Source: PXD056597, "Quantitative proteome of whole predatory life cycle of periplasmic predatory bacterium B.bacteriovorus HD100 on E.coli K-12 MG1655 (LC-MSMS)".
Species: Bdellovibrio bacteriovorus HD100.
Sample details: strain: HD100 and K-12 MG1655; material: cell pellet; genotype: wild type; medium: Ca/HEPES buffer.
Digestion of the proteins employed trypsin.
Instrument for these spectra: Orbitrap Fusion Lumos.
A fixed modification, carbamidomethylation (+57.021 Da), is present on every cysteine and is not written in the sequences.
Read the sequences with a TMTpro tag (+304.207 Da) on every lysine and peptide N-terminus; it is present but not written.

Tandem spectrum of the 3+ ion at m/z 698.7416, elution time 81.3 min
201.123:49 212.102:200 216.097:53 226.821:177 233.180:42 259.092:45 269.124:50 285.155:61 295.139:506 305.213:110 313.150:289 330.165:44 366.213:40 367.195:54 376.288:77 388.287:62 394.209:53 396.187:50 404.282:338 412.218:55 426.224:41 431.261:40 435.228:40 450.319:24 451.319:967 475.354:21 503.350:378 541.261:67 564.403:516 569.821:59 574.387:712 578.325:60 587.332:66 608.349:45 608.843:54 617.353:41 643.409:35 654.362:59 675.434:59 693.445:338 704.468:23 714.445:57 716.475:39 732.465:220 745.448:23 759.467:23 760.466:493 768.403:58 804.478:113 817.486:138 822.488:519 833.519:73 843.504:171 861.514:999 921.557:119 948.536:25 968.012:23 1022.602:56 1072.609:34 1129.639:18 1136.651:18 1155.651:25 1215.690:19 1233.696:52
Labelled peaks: 451.319 [y1], 564.403 [y2], 693.445 [y3], 822.488 [y4], 921.557 [y5], 1022.602 [y6], 1136.651 [y7], 1233.696 [y8], 617.353 [y8(2+)], 404.282 [b1], 503.350 [b2], 574.387 [b3], 760.466 [b4], 861.514 [b5], 1072.609 [b7], 675.434 [y3-H2O], 804.478 [y4-H2O], 1215.690 [y8-H2O], 608.349 [y8-H2O(2+)], 608.843 [y8-NH3(2+)], 843.504 [b5-H2O], 1155.651 [b8-H2O], 376.288 [a1], 475.354 [a2], 833.519 [a5], 201.123 [TV internal], 212.102 [PN internal], 216.097 [NT internal], 259.092 [EE internal], 295.139 [TPN-H2O internal], 313.150 [TPN internal], 330.165 [TVE internal], 412.218 [PNTV internal], 541.261 [PNTVE internal], 305.213 [whole tag]
ID: VVAWTPNTVEELK
Reliability: 0.99
Other contenders: none
Modified residues: only the fixed ones
Formula: C84[13C]14H158N18[15N]4O27
Calculated mass: 2093.2018 Da
Cleavages seen: 12 of 12
Protein's organism: Bdellovibrio bacteriovorus
Precursor neutral mass: 2093.203 Da